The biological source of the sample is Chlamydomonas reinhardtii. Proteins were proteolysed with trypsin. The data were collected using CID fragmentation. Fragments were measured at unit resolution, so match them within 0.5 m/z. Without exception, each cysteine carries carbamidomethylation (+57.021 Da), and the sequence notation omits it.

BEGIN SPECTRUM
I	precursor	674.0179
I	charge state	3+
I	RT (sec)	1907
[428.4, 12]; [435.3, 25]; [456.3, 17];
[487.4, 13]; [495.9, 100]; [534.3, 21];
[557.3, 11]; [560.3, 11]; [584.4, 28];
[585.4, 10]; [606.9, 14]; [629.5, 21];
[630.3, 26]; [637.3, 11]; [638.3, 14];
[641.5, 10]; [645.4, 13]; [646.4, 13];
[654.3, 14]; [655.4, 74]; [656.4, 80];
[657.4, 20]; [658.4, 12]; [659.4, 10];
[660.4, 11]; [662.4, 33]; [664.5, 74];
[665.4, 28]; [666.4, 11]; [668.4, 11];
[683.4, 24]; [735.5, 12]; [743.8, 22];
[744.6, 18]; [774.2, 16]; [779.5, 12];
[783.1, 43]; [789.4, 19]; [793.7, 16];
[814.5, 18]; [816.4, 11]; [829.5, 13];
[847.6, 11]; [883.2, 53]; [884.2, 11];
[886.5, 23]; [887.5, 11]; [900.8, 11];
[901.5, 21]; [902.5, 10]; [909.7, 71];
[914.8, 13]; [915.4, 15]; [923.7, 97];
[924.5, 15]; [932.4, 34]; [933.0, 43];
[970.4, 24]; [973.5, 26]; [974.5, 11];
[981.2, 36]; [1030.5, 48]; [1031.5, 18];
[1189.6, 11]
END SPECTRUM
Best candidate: RVAEQVMSESGGVRVPYR (0.99)
Mods: none | Calculated mass: 2019.0320 Da | Intensity explained: 42% | Backbone bonds with an ion: 13 of 17 | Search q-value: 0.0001 | Protein match: pyruvate, phosphate dikinase (CHLRE_17g734548v5, A0A2K3CR97) | Organism: Chlamydomonas reinhardtii | Observed mass: 2019.032 Da | Order not shown by the fragments: S10-G12, V13-R14, P16-Y17
Peak annotations: 435.3 [y3], 456.3 [b4], 495.9 [y9 2+], 534.3 [y4], 560.3 [y10 2+], 584.4 [b5], 585.4 [b5 13C], 683.4 [b6], 783.1 [y14 2+], 789.4 [y6], 793.7 [b15 2+], 814.5 [b7], 829.5 [y7-NH3], 847.6 [y15 2+], 883.2 [y16 2+], 886.5 [y8-NH3], 887.5 [y8-NH3 13C], 901.5 [b8], 902.5 [b8 13C], 923.7 [b17 2+], 932.4 [y17 2+], 1030.5 [b9], 1031.5 [b9 13C]